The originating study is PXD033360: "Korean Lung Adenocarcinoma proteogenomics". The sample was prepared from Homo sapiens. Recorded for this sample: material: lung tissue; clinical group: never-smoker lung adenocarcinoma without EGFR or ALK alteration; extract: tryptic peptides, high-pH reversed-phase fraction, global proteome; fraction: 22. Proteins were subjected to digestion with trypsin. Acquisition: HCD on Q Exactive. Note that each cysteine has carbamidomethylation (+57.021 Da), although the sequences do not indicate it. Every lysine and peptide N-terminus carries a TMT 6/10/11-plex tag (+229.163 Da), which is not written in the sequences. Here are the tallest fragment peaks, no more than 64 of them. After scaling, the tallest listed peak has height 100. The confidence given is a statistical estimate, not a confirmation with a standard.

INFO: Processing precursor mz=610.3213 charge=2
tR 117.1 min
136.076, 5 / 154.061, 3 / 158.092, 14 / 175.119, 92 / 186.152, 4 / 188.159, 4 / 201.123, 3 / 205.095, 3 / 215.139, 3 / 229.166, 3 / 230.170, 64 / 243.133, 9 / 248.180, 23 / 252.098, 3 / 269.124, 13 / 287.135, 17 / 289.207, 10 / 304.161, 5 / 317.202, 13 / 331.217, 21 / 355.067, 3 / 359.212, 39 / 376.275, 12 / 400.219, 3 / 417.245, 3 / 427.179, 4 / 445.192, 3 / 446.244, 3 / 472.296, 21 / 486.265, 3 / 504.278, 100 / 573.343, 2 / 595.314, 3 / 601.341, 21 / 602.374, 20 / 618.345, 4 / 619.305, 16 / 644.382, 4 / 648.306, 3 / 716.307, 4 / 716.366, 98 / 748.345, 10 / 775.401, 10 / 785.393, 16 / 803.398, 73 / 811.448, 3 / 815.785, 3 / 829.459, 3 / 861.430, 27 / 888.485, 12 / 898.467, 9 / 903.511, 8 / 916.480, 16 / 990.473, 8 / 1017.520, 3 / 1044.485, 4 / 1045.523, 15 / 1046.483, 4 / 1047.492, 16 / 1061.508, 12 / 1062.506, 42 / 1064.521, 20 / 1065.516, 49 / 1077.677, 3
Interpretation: ELEDSLER
Assignment confidence: confident, 99%
Elemental formula: C48[13C]4H87N12[15N]O20
Mass error: -1.2 ppm
Intensity explained: 69%
Bonds covered: 7 of 7
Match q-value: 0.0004
Taxon: Homo sapiens
Order not shown by the fragments: none
Ion assignments:
  504.278 y4
  716.366 b4
  175.119 y1
  803.398 b5
  230.170 intact tag
  359.212 b1
  861.430 y7
  331.217 a1
  601.341 b3
  472.296 b2
  287.135 y2-NH3
  619.305 y5
  785.393 b5-H2O
  916.480 b6
  1045.523 b7
  158.092 y1-NH3
  888.485 a6
  748.345 y6
  775.401 a5
  243.133 int. LE
  898.467 b6-H2O
  304.161 y2
  417.245 y3
  215.139 int. LE-CO
  400.219 y3-NH3
  486.265 y4-H2O
  201.123 int. SL
  445.192 int. LEDS
  573.343 a3